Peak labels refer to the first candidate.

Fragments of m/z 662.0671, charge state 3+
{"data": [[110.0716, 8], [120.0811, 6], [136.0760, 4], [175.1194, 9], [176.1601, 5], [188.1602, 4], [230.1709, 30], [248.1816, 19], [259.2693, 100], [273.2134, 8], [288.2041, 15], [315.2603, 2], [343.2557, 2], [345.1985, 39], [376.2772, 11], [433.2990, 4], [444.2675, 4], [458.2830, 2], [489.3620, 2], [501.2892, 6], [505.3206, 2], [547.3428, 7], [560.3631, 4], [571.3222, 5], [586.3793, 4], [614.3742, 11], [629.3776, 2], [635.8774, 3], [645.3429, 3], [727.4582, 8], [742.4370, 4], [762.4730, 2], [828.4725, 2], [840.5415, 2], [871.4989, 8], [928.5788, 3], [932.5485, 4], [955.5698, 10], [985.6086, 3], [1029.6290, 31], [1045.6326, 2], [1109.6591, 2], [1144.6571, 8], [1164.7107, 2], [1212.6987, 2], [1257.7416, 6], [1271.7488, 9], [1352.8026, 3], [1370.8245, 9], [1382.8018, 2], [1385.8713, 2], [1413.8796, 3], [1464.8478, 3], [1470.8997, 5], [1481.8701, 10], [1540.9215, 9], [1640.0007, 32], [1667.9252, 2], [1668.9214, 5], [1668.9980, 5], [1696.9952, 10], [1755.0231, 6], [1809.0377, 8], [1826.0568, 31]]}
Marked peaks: 175.1194 (y1), 230.1709 (whole tag), 288.2041 (y2), 345.1985 (b1), 444.2675 (b2), 501.2892 (b3), 571.3222 (y5), 586.3793 (a4), 614.3742 (b4), 629.3776 (y9^2+), 727.4582 (b5), 840.5415 (b6), 928.5788 (y6), 955.5698 (b7), 1029.6290 (y7), 1144.6571 (y8), 1257.7416 (y9), 1370.8245 (y10), 1413.8796 (b9), 1470.8997 (b10), 1540.9215 (y12), 1640.0007 (y13), 1668.9980 (a12), 1696.9952 (b12)
First choice: (+229.16)-N(+0.98)VGILLDTK(+229.16)GPEIR
Estimated confidence: 99%
Next best: none close
Modifications: a TMT 6/10/11-plex tag on the N-terminus, deamidation on N1 and a TMT 6/10/11-plex tag on K9 | Molecular formula: C83[13C]8H156N20[15N]2O26 | Mass error: +1.2 ppm | Share of listed intensity explained: 46% | Backbone bonds with an ion: 12 of 13 | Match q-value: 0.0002 | Organism: Bacillus subtilis

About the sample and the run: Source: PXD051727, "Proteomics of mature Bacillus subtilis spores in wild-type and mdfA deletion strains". Sample from Bacillus subtilis PY79. The sample was digested using trypsin. The peptides were measured on Orbitrap Fusion.